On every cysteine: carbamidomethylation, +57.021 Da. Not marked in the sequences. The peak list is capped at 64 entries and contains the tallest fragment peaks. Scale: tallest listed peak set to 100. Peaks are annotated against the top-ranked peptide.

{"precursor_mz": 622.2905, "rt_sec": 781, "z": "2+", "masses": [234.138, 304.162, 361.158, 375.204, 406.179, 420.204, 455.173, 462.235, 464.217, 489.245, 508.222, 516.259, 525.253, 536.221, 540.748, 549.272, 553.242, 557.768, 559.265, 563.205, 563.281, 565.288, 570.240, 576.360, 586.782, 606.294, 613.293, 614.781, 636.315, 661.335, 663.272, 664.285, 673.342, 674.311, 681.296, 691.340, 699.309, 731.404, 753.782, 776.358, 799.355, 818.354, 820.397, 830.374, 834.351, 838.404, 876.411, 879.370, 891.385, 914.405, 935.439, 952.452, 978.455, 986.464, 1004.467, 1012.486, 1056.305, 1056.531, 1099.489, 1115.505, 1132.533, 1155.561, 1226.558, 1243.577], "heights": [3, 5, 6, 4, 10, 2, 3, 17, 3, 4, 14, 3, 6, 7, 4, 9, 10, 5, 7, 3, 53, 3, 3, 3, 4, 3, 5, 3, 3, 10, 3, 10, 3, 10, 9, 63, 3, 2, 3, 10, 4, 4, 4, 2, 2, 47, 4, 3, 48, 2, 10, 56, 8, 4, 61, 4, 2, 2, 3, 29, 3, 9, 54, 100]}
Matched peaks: 304.162 y2 +ER, 375.204 y3 +A, 462.235 y4 +S, 563.281 y5 +T, 691.340 y6 +Q, 838.404 y7 +F, 952.452 y8 +N, 1115.505 y9 +Y, 406.179 b4, 553.242 b5 +F, 681.296 b6 +Q, 674.311 y6-NH3, 820.397 y7-H2O, 935.439 y8-NH3, 536.221 b5-NH3, 664.285 b6-NH3, 613.293 prec-H2O^2+, 1243.577 prec, 464.217 internal-FQTS
Potential peptides:
#1 AGYNFQTSAER (confidence 99%)
Modifications: none
Mass error: +2.8 ppm
Explained intensity: 57%
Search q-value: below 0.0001
Neutral mass: 1242.566 Da
Residues whose order the peaks leave open: A1-G2, E10-R11

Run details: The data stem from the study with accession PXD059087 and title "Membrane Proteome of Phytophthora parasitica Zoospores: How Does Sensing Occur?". The sample was obtained from Phytophthora nicotianae. Sample details: material: zoospore flagella membrane fraction; time: zoospore stage; medium: V8 liquid medium, then 2% water agar for 7 days, zoospores released in water; extract: membrane-enriched (Mem-PER), SDS-PAGE gel band in-gel tryptic digest. The peptides result from digestion with trypsin. Acquisition was done on timsTOF Pro.